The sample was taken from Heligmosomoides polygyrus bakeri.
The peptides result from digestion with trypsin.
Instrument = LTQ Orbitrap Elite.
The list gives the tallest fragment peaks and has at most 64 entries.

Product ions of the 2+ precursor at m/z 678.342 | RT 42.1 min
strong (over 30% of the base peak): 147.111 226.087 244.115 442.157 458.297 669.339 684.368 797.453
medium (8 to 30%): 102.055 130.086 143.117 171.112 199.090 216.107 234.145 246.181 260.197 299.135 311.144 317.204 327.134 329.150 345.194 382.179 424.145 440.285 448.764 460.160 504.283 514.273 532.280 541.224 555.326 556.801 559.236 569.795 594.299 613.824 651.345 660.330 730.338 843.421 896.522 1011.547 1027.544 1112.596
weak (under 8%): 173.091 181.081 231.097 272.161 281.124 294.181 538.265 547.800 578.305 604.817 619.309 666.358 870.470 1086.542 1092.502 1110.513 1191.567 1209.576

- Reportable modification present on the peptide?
  No modifications to list.

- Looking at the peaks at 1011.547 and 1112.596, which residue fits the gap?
  The gap equals 101.049 and corresponds to threonine (T), which has a residue mass of 101.048.

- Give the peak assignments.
  a1 (102.055); y1-NH3 (130.086); internal-AV-CO (143.117); y1 (147.111); internal-AV (171.112); internal-TA (173.091); y2 (246.181); internal-TAV (272.161); b3-H2O (327.134); b4-H2O (442.157); y8^2 (448.764); b5-H2O (541.224); y10-H2O^2 (547.800); y5 (555.326); y10^2 (556.801); b5 (559.236); y11-H2O^2 (604.817); y11^2 (613.824); y6-H2O (666.358); p-H2O^2 (669.339); y6 (684.368); y7 (797.453); y8 (896.522); y9 (1011.547); b10-H2O (1092.502); b10 (1110.513); y10 (1112.596); b11-H2O (1191.567); b11 (1209.576)

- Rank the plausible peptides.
  ENTDVIEHTAVK
Reliability: 99%
Alternatives: -

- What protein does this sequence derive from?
  Uncharacterized protein (HPBE_LOCUS684, A0A183F3E1), residues 206 to 217.

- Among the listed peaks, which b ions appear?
  b5, b10 and b11.

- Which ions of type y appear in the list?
  y1, y2, y5, y6, y7, y8, y9, y10 and y11.

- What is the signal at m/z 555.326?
  m/z 555.326: y5, the last 5 residues (HTAVK), charge 1+.